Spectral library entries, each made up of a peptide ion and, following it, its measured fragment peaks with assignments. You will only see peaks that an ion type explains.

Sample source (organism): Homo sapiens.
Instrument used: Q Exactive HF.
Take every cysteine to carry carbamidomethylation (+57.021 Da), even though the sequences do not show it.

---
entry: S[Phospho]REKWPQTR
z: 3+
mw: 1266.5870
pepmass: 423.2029
moz: [112.0872, 159.0917, 175.1189, 226.1185, 242.6292, 251.1422, 276.1663, 286.1514, 335.1763, 355.1717, 367.5363, 387.1971, 390.5439, 404.2268, 414.2461, 483.2681, 501.2781, 669.3476, 687.3596]
int: [7, 43, 16, 9, 6, 43, 10, 5, 24, 6, 5, 4, 43, 19, 5, 41, 100, 9, 6]
assignment: ["R-NH3 immonium", "W immonium", "y(1)", "int PQ", "y(4)-NH3++", "y(4)++", "y(2)", "int RE", "b(5)-H3PO4++", "b(3)-H3PO4", "y(8)+++", "y(3)-NH3", "p-H3PO4+++", "y(3)", "int REK", "b(4)-H3PO4", "y(4)", "b(5)-H3PO4", "y(5)"]
Confidence in the match: 99%

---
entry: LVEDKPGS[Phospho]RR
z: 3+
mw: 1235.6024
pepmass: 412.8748
moz: [112.0874, 175.1190, 185.1653, 213.1609, 277.6628, 341.7084, 399.2209, 463.7433, 513.2771, 554.3127]
int: [14, 61, 38, 12, 19, 81, 21, 100, 48, 18]
assignment: ["R-NH3 immonium", "y(1)", "a(2)", "b(2)", "y(5)-H3PO4++", "y(6)-H3PO4++", "y(7)-H3PO4++", "y(8)-H3PO4++", "y(9)-H3PO4++", "y(5)-H3PO4"]
Confidence in the match: 99%